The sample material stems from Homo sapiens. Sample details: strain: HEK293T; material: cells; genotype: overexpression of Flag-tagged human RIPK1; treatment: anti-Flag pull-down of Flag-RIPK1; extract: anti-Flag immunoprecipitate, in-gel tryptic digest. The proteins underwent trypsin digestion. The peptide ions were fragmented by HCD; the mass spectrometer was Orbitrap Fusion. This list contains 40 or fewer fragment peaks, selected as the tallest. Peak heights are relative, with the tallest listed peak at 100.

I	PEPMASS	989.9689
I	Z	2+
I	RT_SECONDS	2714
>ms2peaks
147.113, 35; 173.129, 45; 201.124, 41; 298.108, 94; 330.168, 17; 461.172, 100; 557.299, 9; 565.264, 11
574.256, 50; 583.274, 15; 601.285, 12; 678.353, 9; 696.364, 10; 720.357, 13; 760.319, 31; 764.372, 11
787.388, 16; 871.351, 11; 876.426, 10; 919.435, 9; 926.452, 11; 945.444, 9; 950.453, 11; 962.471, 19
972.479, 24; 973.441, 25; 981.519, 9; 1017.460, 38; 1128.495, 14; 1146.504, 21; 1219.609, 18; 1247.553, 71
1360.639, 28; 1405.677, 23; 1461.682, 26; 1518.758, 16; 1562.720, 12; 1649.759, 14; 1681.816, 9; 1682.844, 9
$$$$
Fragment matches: y1 147.113, a2 173.129, b2 201.124, y2 298.108, b3 330.168, y3 461.172, y4 574.256, b6-H2O 601.285, y6 760.319, y7-H2O 871.351, b9 962.471, y8 1017.460, y9-H2O 1128.495, y9 1146.504, b11 1219.609, y10 1247.553, y11 1360.639, b13 1405.677, y12 1461.682, b14 1518.758, y13 1562.720, y14 1649.759, b15 1681.816
Candidate: SLESTTLTEKEGEIYC(triox)K (prob. 90%)
Modifications: trioxidation on C16; Molecular formula: C82H135N19O35S; Calculated monoisotopic mass: 1977.9089 Da; Matched intensity: 78%; Bond coverage: 13 of 16; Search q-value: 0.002; Protein: Cysteine and glycine-rich protein 2 (CSRP2, Q16527); Protein's organism: Homo sapiens; Order taken from the database: S1-L2, K10-E11, G12-E13